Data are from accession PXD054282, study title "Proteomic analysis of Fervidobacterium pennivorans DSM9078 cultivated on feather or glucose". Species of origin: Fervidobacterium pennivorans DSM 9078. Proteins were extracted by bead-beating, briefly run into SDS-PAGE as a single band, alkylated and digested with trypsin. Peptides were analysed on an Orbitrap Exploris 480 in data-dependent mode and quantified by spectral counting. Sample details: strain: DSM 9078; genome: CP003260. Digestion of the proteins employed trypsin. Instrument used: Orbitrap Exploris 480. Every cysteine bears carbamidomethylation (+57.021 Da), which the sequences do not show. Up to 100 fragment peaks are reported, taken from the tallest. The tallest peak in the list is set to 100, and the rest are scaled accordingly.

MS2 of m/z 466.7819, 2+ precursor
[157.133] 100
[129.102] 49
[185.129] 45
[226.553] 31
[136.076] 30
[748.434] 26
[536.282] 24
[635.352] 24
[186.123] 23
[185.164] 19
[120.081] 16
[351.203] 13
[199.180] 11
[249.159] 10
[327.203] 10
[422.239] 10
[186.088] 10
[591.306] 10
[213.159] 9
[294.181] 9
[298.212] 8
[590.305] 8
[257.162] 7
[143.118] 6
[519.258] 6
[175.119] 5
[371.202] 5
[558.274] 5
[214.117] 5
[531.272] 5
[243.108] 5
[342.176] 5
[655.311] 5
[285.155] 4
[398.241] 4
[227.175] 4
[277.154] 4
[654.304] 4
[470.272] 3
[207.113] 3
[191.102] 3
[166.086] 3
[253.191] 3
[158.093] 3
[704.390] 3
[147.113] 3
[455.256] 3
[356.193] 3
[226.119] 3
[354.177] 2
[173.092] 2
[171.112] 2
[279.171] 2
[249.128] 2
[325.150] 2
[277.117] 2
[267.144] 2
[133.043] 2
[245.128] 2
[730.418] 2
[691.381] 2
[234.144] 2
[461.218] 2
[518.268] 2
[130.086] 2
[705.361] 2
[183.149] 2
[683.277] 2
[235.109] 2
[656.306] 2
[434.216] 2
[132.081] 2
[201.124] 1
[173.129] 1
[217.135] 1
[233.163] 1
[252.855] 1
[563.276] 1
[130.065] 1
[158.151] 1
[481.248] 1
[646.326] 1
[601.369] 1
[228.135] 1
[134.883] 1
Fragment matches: 166.086 y1; 294.181 y2; 351.203 y3; 422.239 y4; 536.282 y5; 635.352 y6; 748.434 y7; 185.129 b2; 298.212 b3; 277.154 y2-NH3; 519.258 y5-NH3; 157.133 a2; 158.093 internal-NA-CO; 185.164 internal-IV-CO; 186.088 internal-NA; 186.123 internal-GK; 199.180 internal-II-CO; 213.159 internal-IV; 214.117 internal-VN; 227.175 internal-II; 243.108 internal-NAG; 257.162 internal-AGK; 285.155 internal-VNA; 327.203 internal-IVN; 342.176 internal-VNAG; 371.202 internal-NAGK; 398.241 internal-IVNA; 120.081 immonium F
ID: AIIVNAGKF (0.99)
Modifications: none
Theoretical neutral mass: 931.5491 Da
Intensity explained: 62%
Backbone bonds with an ion: 7 of 8
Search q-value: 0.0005
Protein: Serine-pyruvate aminotransferase/archaeal aspartate aminotransferase (Ferpe_0342, H9UAE0)
Specificity: one end was not made by the enzyme
Residues whose order the peaks leave open: A1-I2